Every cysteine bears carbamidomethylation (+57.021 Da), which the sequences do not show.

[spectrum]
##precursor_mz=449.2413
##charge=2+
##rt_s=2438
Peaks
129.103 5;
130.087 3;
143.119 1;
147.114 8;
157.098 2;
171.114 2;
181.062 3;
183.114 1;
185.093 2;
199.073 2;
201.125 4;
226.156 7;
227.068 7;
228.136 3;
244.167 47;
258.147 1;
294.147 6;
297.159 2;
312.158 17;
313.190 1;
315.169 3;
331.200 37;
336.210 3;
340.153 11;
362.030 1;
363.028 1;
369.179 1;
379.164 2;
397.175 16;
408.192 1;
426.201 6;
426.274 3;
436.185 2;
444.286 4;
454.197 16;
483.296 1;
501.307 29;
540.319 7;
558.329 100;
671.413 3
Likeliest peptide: [-17.0265]-QDIGGLSPK (99%)
Modified residues: cyclisation to pyroglutamate on the N-terminus | Molecular formula: C39H64N10O14 | Monoisotopic mass: 896.4603 Da | Explained intensity: 96% | Bond coverage: 7 of 8 | From protein: Gamma-aminobutyric acid receptor subunit alpha-3 (GABRA3, P34903) | Protein positions: 43-51 | Species: Homo sapiens
Fragment annotation: 558.329 y6; 244.167 y2; 331.200 y3; 501.307 y5; 312.158 a3; 454.197 b5; 397.175 b4; 340.153 b3; 147.114 y1; 540.319 y6-H2O; 226.156 y2-H2O; 227.068 b2; 426.201 a5; 129.103 y1-H2O; 201.125 int(LS); 444.286 y4; 671.413 y7; 426.274 y4-H2O; 130.087 y1-NH3; 315.169 int(GGLS); 228.136 int(IGG); 336.210 y7++; 171.114 int(IG); 185.093 int(SP); 379.164 b4-H2O; 199.073 a2; 157.098 int(SP-CO); 436.185 b5-H2O; 313.190 y3-H2O; 258.147 int(GLS); 143.119 int(IG-CO); 369.179 a4; 483.296 y5-H2O; 183.114 int(LS-H2O)

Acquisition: The sample comes from Homo sapiens. Proteins were subjected to digestion with trypsin. Fragment ions were generated by HCD.